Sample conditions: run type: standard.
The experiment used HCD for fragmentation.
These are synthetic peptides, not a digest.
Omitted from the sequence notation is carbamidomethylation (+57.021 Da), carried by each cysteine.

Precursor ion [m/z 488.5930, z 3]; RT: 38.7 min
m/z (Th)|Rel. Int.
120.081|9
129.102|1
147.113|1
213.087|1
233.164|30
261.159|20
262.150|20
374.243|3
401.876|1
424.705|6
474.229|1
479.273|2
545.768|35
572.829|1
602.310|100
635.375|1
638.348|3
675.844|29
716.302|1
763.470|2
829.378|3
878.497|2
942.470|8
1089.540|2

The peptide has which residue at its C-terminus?
Arginine, i.e. R.

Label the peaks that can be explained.
y2: 262.150
y4: 474.229
y7++: 424.705
y9++: 545.768
y10++: 602.310
y10+++: 401.876
y11++: 675.844
b2: 261.159
b3: 374.243
a2: 233.164
internal PD: 213.087
Imm-F: 120.081

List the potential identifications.
LFILESRMPDSR [99%]